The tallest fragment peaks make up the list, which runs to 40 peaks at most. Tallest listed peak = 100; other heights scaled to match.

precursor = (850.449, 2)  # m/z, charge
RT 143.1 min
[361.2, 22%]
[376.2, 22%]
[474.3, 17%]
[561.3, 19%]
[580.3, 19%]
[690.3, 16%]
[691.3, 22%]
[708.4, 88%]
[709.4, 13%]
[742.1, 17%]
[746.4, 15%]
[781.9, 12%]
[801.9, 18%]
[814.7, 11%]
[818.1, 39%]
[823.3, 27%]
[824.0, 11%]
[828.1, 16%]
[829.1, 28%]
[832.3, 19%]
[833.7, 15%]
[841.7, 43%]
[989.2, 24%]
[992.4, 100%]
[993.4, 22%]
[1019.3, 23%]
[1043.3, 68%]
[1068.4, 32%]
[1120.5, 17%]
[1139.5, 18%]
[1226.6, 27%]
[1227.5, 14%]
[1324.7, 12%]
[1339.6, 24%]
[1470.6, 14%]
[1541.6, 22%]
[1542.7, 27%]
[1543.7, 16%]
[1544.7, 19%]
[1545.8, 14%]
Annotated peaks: y1 (376.2), y3 (580.3), y4 (708.4), y5 (823.3), y7 (1068.4), y8 (1139.5), y9 (1226.6), y10 (1339.6), b1 (361.2), b2 (474.3), b3 (561.3), b5 (746.4), b7 (992.4), b8 (1120.5), b10 (1324.7), y4-H2O (690.3), y4-NH3 (691.3), parent-H2O++ (841.7), y4 13C (709.4), b7 13C (993.4), y9 13C (1227.5)
Candidate: (tmt)-MLSANMDQGFK(tmt)
Confidence: confident, 99%
Elemental formula: C68[13C]8H124N16[15N]2O21S2 | Calculated monoisotopic mass: 1698.8839 Da | Matched intensity: 59% | Bond coverage: 9 of 10 | Taxon: Mus musculus | Precursor neutral mass: 1698.883 Da | Cleavage: one end was not made by the enzyme | Order taken from the database: G9-F10

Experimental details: The sample was taken from Mus musculus. The digestion used trypsin. The mass spectrometer used was Orbitrap Fusion Lumos, with CID as the fragmentation method. Expect fragment mass errors of up to 0.5 m/z.